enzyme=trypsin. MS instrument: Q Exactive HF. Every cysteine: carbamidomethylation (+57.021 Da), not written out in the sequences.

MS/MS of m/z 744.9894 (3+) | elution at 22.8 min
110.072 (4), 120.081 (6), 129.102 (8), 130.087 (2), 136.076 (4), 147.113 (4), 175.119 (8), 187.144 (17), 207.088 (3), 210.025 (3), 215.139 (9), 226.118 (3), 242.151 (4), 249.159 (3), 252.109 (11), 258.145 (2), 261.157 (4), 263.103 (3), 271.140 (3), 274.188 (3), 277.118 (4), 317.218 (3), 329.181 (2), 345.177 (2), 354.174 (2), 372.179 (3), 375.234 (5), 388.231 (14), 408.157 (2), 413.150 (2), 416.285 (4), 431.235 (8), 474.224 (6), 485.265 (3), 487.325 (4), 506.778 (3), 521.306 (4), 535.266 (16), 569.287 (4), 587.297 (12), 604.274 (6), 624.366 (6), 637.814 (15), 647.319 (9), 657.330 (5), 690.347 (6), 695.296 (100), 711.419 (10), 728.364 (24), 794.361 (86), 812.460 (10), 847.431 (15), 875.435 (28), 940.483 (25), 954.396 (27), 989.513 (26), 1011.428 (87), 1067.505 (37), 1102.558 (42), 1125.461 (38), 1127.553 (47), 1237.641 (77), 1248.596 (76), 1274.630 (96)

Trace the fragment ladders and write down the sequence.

Taking the precursor at m/z 744.9894 with its charge of 3+, we get a neutral mass of 2231.946 Da.

y series, read from the C-terminus, beginning at water plus a proton (19.018):
y1 175.119: +156.101 = R
y2 274.188: +99.069 = V
y3 375.234: +101.046 = T
y4 535.266: +160.032 = C(+57.02)
y5 695.296: +160.030 = C(+57.02)
y6 794.361: +99.065 = V
y7 954.396: +160.035 = C(+57.02)
y8 1011.428: +57.032 = G
y9 1125.461: +114.033 = N
Whole peptide (MH+) minus the last y ion: 1107.49 = an unread stretch

Here is the b series, read from the N-terminus and starting from a proton (1.007):
b(n) 345.177: +344.170 = an unread stretch
b(n) 474.224: +129.047 = E
b(n) 587.297: +113.073 = L/I

b 587.297 plus y 1125.461 differs from the neutral mass plus two protons by 521.20 = an unread stretch

Combined: {344.170}EL{521.20}NGCVCCTVR. These steps give only the mass of each gap. Any L could be I.

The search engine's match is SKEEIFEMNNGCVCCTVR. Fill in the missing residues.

The gap of 344.170 is SKE, calculated 344.170.
The gap of 521.20 is FEMN, calculated 521.194.
The peptide's calculated mass is 2231.943 Da.

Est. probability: 99%
Annotated peaks: 175.12 -> y1; 274.19 -> y2; 375.23 -> y3; 535.27 -> y4; 695.30 -> y5; 794.36 -> y6; 954.40 -> y7; 1011.43 -> y8; 1125.46 -> y9; 345.18 -> b3; 474.22 -> b4; 587.30 -> b5; 569.29 -> b5-H2O; 372.18 -> int EEI; 408.16 -> int FEM; 120.08 -> imm(F)